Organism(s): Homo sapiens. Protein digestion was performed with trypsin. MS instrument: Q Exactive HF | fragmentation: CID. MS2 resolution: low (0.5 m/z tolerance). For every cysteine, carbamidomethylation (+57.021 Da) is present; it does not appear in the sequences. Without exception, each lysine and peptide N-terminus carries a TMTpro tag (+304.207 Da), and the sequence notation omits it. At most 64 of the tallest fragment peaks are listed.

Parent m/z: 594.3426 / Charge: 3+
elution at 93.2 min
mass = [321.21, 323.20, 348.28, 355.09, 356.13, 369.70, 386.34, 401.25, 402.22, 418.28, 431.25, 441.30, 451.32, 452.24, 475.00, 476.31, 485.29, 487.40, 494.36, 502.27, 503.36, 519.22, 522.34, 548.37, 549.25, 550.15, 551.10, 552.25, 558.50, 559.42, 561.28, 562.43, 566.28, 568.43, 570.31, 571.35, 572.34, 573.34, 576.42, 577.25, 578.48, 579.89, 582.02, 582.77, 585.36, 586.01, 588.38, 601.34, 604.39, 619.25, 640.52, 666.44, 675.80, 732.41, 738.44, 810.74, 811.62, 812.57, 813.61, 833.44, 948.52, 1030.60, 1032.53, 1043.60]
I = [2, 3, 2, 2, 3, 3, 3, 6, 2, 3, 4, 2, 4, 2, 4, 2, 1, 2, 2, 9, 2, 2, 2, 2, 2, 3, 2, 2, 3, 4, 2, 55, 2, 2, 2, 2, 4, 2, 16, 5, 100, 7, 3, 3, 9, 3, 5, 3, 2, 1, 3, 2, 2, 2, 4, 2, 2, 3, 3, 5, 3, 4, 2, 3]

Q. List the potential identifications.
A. LWQTPLHVAAANR
P(correct): 99%

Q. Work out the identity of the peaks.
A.
y(4): 431.25
y(5) +A: 502.27
y(6) +V: 601.34
y(7)^2 +H: 369.70
y(9) +PL: 948.52
b(1) +L: 418.28
b(3) +WQ: 732.41
b(4) +T: 833.44
b(6) +PL: 1043.60
b(8)^2 +HV: 640.52
a(2): 576.42
y(5) M+1: 503.36

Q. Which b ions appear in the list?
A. b1, b3, b4, b6 and b8.

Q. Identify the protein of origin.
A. Serine/threonine-protein phosphatase 6 regulatory ankyrin repeat subunit C (ANKRD52, Q8NB46), residues 106 to 118.